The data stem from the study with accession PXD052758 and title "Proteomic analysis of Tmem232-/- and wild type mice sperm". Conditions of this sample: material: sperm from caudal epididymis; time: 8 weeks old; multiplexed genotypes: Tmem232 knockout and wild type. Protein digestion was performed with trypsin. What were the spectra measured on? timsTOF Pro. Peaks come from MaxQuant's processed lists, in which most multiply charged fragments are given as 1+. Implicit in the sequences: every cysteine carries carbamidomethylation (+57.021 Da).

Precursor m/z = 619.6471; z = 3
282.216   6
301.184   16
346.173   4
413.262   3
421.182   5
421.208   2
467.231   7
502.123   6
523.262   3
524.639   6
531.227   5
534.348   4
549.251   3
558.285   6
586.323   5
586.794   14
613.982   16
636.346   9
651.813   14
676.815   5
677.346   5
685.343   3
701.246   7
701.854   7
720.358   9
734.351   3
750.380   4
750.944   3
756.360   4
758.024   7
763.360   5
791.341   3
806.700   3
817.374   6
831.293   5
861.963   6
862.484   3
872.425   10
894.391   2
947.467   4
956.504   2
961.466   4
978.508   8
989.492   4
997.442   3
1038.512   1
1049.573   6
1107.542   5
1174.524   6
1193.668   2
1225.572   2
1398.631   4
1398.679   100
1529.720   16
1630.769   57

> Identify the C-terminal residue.
The residue is arginine (R).

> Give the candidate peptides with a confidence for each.
ILTMPEGHQVDLQGYR
Certainty: near certain, 99%

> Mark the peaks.
421.18 -> int(PEGH); 523.26 -> y4; 558.29 -> y9^2; 586.79 -> y10^2; 613.98 -> p-NH3^3; 636.35 -> y5; 734.35 -> y6-NH3; 756.36 -> y13-H2O^2; 872.43 -> y15^2; 961.47 -> y8-NH3; 978.51 -> y8; 989.49 -> b9-H2O; 1398.68 -> y12; 1529.72 -> y13; 1630.77 -> y14

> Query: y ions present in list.
y4, y5, y8, y9, y10, y12, y13, y14 and y15.